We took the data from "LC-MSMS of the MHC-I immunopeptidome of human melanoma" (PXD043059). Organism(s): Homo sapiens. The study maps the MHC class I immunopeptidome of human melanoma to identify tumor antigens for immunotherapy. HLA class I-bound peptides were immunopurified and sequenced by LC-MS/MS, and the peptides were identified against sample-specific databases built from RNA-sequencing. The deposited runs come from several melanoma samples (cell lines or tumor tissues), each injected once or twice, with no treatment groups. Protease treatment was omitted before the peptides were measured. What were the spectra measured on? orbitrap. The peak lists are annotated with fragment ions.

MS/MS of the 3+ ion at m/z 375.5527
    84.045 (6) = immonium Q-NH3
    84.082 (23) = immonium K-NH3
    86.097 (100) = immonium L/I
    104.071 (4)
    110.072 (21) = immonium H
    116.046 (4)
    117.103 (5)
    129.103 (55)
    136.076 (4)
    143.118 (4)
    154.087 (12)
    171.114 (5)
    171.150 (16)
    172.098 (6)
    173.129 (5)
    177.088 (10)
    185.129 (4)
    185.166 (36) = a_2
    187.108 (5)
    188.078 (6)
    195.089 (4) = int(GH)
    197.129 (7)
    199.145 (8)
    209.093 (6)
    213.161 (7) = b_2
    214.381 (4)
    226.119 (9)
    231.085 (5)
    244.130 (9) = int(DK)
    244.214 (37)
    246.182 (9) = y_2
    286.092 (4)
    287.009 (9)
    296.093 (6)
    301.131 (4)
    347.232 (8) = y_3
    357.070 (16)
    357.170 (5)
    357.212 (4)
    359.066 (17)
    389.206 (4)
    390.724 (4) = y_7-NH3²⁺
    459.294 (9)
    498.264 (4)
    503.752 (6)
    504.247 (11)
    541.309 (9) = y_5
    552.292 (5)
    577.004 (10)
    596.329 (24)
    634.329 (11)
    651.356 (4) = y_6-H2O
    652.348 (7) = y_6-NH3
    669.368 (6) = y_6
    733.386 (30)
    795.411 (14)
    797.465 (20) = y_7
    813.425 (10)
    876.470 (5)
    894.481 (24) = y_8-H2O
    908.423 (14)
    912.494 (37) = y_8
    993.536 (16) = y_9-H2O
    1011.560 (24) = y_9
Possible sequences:
1. IVDKQGHTKV [confident]
Modifications: none | Elemental formula: C49H85N15O15 | Backbone bonds with an ion: 7 of 9 | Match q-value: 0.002 | Protein: Hyccin (HYCC1, Q9BYI3) | Protein positions: 113-122